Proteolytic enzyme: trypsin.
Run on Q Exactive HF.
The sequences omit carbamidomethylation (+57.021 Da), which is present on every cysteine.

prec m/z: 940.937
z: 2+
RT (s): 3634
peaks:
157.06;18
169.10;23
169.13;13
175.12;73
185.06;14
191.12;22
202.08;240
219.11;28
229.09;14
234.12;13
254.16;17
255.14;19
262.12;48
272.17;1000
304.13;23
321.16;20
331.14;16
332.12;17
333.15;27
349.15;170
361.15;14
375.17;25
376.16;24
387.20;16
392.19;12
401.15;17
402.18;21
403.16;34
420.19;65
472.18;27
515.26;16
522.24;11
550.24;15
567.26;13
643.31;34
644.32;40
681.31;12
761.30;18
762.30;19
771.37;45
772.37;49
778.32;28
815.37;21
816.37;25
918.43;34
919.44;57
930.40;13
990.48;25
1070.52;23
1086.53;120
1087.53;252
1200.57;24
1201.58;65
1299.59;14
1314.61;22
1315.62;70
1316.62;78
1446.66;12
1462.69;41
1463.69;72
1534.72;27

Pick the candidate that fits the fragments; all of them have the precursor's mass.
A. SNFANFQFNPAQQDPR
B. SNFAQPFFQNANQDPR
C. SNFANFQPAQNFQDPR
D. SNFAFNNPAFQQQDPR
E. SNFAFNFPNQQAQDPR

SNFAFNNPAFQQQDPR, labeled D.

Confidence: near certain, 99%
Matched peaks:
ion	m/z
int(PA)	169.10
y1	175.12
b2-NH3	185.06
int(FA-CO)	191.12
b2	202.08
int(FA)	219.11
int(NN)	229.09
int(NF-CO)	234.12
y2-H2O	254.16
y2-NH3	255.14
int(NF)	262.12
y2	272.17
a3	321.16
b3-H2O	331.14
b3-NH3	332.12
int(NFA)	333.15
b3	349.15
int(FNN)	376.16
y3	387.20
a4	392.19
b4-H2O	402.18
b4-NH3	403.16
b4	420.19
y4	515.26
b5	567.26
y5	643.31
y6	771.37
y7	918.43
y9	1086.53
y10	1200.57
y11	1314.61